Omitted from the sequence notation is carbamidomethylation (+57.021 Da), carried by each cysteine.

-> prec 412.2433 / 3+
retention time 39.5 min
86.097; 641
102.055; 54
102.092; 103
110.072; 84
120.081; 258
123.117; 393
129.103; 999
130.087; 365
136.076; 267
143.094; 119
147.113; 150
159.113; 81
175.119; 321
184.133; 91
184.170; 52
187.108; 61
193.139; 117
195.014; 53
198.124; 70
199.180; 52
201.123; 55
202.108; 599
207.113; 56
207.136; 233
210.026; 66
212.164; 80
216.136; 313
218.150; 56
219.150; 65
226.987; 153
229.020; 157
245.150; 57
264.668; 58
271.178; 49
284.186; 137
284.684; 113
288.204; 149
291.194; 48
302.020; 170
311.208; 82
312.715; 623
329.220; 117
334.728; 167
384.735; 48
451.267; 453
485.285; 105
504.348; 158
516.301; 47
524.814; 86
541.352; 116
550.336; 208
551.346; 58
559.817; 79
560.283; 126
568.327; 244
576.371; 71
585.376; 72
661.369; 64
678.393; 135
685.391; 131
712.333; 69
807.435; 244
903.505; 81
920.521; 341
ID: VSKLEQVYLR (secure)
Chemical formula: C56H95N15O16
Share of listed intensity explained: 36%
Bonds covered: 9 of 9
From protein: Small nuclear ribonucleoprotein Sm D3 (SmD3, D7G5C0)
Residues: 56-65
Explained peaks:
86.097	immonium L/I
102.055	immonium E
136.076	immonium Y
159.113	a2
175.119	y1
187.108	b2
271.178	y2-NH3
288.204	y2
311.208	int. SKL-H2O
329.220	int. SKL
451.267	y3
516.301	y8-NH3²⁺
524.814	y8²⁺
550.336	y4
559.817	y9-NH3²⁺
568.327	y9²⁺
661.369	y5-NH3
678.393	y5
685.391	b6
807.435	y6
903.505	y7-NH3
920.521	y7

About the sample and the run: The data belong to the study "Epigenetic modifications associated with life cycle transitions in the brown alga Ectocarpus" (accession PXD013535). Sample source (organism): Ectocarpus siliculosus. Conditions of this sample: strain: Ec32; material: histones from isolated nuclei; extract: acid-extracted histones, SDS-PAGE gel band, protease digest. Enzyme used for proteolysis: trypsin. The spectra come from Q Exactive HF-X, and fragmentation was by HCD.